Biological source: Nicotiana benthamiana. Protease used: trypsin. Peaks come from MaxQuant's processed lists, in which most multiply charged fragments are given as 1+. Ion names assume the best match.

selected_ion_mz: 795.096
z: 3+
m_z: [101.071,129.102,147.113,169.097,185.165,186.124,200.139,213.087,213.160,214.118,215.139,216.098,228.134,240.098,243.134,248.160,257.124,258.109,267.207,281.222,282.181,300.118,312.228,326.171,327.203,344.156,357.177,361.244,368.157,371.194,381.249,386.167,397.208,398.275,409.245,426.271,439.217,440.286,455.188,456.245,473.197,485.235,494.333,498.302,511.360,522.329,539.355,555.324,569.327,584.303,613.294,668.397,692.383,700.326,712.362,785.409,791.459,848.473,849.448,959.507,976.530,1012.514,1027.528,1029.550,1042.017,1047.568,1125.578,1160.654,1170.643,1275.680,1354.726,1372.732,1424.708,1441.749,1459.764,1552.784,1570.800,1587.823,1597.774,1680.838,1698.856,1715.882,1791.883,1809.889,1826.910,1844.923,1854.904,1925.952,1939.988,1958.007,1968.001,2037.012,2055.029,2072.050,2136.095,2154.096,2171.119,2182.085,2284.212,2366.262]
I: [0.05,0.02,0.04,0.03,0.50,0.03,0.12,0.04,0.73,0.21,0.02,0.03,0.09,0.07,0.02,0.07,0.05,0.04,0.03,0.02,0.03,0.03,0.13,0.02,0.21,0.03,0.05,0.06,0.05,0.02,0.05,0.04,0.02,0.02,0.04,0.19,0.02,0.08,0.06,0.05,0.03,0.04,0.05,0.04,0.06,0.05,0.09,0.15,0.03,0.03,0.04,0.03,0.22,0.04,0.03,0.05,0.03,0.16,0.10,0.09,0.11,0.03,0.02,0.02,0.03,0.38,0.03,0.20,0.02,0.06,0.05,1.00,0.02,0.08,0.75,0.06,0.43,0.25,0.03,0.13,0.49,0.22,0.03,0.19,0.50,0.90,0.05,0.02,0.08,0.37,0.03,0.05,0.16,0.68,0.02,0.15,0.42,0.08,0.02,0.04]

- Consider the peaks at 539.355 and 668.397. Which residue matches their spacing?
  The observed gap, 129.042, agrees with the residue mass of glutamate (E), 129.043.

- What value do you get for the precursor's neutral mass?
  From (m/z − 1.00728) × 3 we get 2382.266 Da.

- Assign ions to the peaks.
  147.113 y1 +K; 248.160 y2 +T; 361.244 y3 +L; 498.302 y4 +H; 555.324 y5 +G; 692.383 y6 +H; 791.459 y7 +V; 848.473 y8 +G; 976.530 y9 +Q; 1047.568 y10 +A; 1160.654 y11 +I; 1275.680 y12 +D; 1372.732 y13 +P; 1459.764 y14 +S; 1587.823 y15 +Q; 1715.882 y16 +Q; 1844.923 y17 +E; 1958.007 y18 +I; 2072.050 y19 +N; 2171.119 y20 +V; 2284.212 y21 +L; 213.160 b2 +VL; 312.228 b3 +V; 426.271 b4 +N; 539.355 b5 +I; 668.397 b6 +E; 129.102 y1-H2O; 959.507 y9-NH3; 1029.550 y10-H2O; 1354.726 y13-H2O; 1441.749 y14-H2O; 1570.800 y15-NH3; 785.409 y15-H2O++; 1698.856 y16-NH3; 1826.910 y17-H2O; 1939.988 y18-H2O; 2055.029 y19-NH3; 1027.528 y19-H2O++; 2154.096 y20-NH3; 409.245 b4-NH3; 522.329 b5-NH3; 185.165 a2; 398.275 a4; 511.360 a5; 186.124 internal VN-CO; 200.139 internal NI-CO; 213.087 internal PD; 214.118 internal VN; 215.139 internal LT; 216.098 internal QS; 228.134 internal NI; 240.098 internal EQ-H2O; 243.134 internal IE; 257.124 internal QQ; 258.109 internal EQ; 300.118 internal SPD; 326.171 internal PDI; 327.203 internal LVN; 344.156 internal QQS; 357.177 internal NIE; 368.157 internal EQQ-H2O; 371.194 internal IEQ; 386.167 internal EQQ; 397.208 internal PDIA; 440.286 internal LVNI; 456.245 internal VNIE; 473.197 internal EQQS; 485.235 internal NIEQ; 101.071 imm. Q

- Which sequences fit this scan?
  VLVNIEQQSPDIAQGVHGHLTK
Confidence: 99%

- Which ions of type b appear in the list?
  b2, b3, b4, b5 and b6.

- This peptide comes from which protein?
  S-adenosylmethionine synthase 2 (SAMS2, Q6SYB9, Nicotiana tabacum), residues 92 to 113; the same sequence is also encoded elsewhere (other genes: 17).

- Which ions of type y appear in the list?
  y1, y2, y3, y4, y5, y6, y7, y8, y9, y10, y11, y12, y13, y14, y15, y16, y17, y18, y19, y20 and y21.